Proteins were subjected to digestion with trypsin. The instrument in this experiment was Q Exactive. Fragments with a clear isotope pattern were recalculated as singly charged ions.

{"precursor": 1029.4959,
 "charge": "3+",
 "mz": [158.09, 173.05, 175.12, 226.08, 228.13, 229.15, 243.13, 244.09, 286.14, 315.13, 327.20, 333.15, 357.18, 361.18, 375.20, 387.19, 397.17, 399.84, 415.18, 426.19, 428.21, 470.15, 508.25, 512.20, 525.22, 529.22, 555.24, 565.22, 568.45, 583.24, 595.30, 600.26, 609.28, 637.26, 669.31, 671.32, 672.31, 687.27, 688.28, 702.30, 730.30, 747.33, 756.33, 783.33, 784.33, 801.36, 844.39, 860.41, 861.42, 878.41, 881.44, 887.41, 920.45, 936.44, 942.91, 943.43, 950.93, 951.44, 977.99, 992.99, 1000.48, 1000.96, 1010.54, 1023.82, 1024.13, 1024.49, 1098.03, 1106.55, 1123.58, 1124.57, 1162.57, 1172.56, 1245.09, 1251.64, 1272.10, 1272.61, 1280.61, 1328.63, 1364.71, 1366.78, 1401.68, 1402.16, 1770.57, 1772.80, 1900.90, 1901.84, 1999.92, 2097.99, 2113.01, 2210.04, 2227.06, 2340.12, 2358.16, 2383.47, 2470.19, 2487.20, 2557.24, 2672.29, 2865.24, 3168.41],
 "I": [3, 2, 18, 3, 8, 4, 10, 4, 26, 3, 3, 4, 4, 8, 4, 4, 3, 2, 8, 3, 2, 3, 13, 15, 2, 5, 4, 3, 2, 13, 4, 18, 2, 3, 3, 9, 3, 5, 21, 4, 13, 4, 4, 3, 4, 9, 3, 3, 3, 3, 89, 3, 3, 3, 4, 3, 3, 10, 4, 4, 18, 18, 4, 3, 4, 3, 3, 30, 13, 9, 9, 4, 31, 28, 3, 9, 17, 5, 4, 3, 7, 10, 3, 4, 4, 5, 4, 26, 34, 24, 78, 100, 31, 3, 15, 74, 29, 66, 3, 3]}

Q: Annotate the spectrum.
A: y(1)+ +R at 175.12, y(3)+ +AD at 361.18, y(4)+ +F at 508.25, y(5)+ +Y at 671.32, y(7)+ +PL at 881.44, y(9)+ +NK at 1123.58, y(10)+ +Q at 1251.64, y(11)+ +I at 1364.71, y(12)+ +C(+305.07) at 1772.80, y(13)++ +Q at 950.93, y(14)+ +V at 1999.92, y(15)+ +L at 2113.01, y(16)+ +N at 2227.06, y(17)+ +L at 2340.12, y(18)+ +F at 2487.20, y(20)+ +NA at 2672.29, b(2)+ +GD at 173.05, b(3)+ +L at 286.14, b(4)+ +E at 415.18, b(5)+ +N at 529.22, b(6)+ +A at 600.26, b(7)+ +F at 747.33, b(8)+ +L at 860.41, y(1)-NH3+ at 158.09, y(9)-NH3+ at 1106.55, y(16)-NH3+ at 2210.04, y(18)-NH3+ at 2470.19, b(4)-H2O+ at 397.17, b(5)-NH3+ at 512.20, b(6)-NH3+ at 583.24, b(7)-NH3+ at 730.30, a(4)+ at 387.19, precursor-NH3+++ at 1023.82, int(EN-H2O) at 226.08, int(LN) at 228.13, int(LE) at 243.13, int(EN) at 244.09, int(ENA) at 315.13, int(NLV) at 327.20, int(NAF) at 333.15, int(LEN) at 357.18, int(FLN) at 375.20, int(LENA) at 428.21

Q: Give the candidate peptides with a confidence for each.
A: GDLENAFLNLVQC(+305.07)IQNKPLYFADR
Est. probability: 90%

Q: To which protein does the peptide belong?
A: Annexin A2 (ANXA2, P07355), residues 250 to 273.